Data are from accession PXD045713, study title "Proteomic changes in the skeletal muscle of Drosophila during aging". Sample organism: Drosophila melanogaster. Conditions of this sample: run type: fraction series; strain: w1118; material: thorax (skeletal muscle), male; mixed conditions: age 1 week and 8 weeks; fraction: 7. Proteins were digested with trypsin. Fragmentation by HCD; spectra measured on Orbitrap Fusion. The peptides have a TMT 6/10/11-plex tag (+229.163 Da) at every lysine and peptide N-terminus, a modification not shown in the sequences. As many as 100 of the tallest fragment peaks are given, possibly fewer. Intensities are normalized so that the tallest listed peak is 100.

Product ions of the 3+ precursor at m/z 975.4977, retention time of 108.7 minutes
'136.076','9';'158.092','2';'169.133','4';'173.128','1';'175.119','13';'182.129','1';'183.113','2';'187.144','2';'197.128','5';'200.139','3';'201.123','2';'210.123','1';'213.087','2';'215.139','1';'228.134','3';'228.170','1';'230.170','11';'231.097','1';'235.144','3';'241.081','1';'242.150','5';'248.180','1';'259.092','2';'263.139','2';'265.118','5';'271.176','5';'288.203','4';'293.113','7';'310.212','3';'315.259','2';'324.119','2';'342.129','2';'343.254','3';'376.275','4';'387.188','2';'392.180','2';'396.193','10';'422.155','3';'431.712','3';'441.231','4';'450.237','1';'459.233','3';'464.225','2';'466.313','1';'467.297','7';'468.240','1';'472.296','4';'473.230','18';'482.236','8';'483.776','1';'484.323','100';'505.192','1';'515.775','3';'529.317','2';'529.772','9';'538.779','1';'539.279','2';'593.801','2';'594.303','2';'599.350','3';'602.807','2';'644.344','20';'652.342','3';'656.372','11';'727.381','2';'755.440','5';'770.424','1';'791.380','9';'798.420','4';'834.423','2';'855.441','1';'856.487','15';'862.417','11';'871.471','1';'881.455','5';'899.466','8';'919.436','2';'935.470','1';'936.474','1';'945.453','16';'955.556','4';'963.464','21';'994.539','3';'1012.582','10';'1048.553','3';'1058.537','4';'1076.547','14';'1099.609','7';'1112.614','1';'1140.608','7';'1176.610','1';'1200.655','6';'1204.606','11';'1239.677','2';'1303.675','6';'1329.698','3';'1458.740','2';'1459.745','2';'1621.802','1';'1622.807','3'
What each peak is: 136.076 -> imm(Y), 158.092 -> y1-NH3, 169.133 -> int. PV-CO, 173.128 -> int. VT-CO, 175.119 -> y1, 183.113 -> int. VT-H2O, 187.144 -> int. TI-CO, 197.128 -> int. PV, 200.139 -> int. QV-CO, 201.123 -> int. VT, 213.087 -> int. DP, 215.139 -> int. TI, 228.134 -> int. QV, 230.170 -> intact tag, 231.097 -> int. ET, 235.144 -> int. VY-CO, 241.081 -> int. EE-H2O, 242.150 -> int. IQ, 259.092 -> int. EE, 263.139 -> int. VY, 265.118 -> int. YE-CO, 271.176 -> y2-NH3, 288.203 -> y2, 293.113 -> int. YE, 310.212 -> int. PVL, 315.259 -> a1, 343.254 -> b1, 392.180 -> int. VYE, 422.155 -> int. YEE, 466.313 -> y4-H2O, 467.297 -> y4-NH3, 472.296 -> b2, 484.323 -> y4, 529.317 -> b3, 599.350 -> y5, 644.344 -> b4, 656.372 -> y6, 727.381 -> b5-CH4SO, 755.440 -> y7, 791.380 -> b5, 798.420 -> b6-CH4SO, 834.423 -> a6, 856.487 -> y8, 862.417 -> b6, 899.466 -> b7-CH4SO, 935.470 -> a7, 936.474 -> a7 iso1, 945.453 -> b7-H2O, 955.556 -> y9, 963.464 -> b7, 1012.582 -> y10, 1048.553 -> a8, 1058.537 -> b8-H2O, 1076.547 -> b8, 1099.609 -> y11, 1140.608 -> b9-CH4SO, 1176.610 -> a9, 1200.655 -> y12, 1204.606 -> b9, 1239.677 -> b10-CH4SO, 1303.675 -> b10, 1329.698 -> y13, 1458.740 -> y14, 1459.745 -> y14 iso1, 1621.802 -> y15, 1622.807 -> y15 iso1
First choice: LEGDM(ox)ATIQVYEETSGVTVGDPVLR
Certainty: firm
Modifications: oxidation on M5 | Monoisotopic mass: 2923.4688 Da | Precursor mass error: +0.9 ppm | Cleavages seen: 23 of 24 | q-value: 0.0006 | Stretches of unproven order: P22-V23